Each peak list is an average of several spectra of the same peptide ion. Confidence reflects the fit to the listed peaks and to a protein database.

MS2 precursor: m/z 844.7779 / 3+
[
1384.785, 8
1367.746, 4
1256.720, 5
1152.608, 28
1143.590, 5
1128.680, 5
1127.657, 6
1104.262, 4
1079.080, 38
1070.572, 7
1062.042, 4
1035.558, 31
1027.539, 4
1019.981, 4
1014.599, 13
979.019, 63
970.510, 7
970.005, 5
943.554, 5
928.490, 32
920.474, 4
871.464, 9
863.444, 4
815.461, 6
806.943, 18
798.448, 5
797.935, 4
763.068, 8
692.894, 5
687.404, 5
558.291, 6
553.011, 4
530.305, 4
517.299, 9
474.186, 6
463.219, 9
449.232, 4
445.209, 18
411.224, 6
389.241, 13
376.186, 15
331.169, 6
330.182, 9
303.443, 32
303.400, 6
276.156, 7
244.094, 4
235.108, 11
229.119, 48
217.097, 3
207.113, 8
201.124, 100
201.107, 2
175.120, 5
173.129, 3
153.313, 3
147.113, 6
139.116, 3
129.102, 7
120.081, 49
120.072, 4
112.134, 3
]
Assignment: DIFSLTNEEVQELAKQAVQIEK
P(correct): 99%
Close rivals: none found
Elemental formula: C111H182N28O39
Backbone bonds with an ion: 17 of 21
From protein: Phosphoenolpyruvate synthase (ppsA, P23538)
Taxon: Escherichia coli
Fragment assignments: 120.081 -> imm F; 129.102 -> y1-H2O; 147.113 -> y1; 201.124 -> a2; 207.113 -> int FS-CO; 217.097 -> int FS-H2O; 229.119 -> b2; 235.108 -> int FS; 244.094 -> int NE; 276.156 -> y2; 376.186 -> b3; 389.241 -> y3; 445.209 -> b4-H2O; 463.219 -> b4; 474.186 -> int TNEE; 517.299 -> y4; 558.291 -> b5-H2O; 687.404 -> y6; 692.894 -> y12++; 797.935 -> y14-H2O++; 798.448 -> y7-NH3; 806.943 -> y14++; 815.461 -> y7; 871.464 -> y15++; 928.490 -> y16++; 943.554 -> y8; 970.005 -> y17-H2O++; 970.510 -> y17-NH3++; 979.019 -> y17++; 1014.599 -> y9; 1035.558 -> y18++; 1070.572 -> y19-NH3++; 1079.080 -> y19++; 1143.590 -> y20-H2O++; 1152.608 -> y20++; 1256.720 -> y11; 1367.746 -> y12-NH3; 1384.785 -> y12

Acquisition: Species of origin: Escherichia coli. Which fragmentation method? HCD.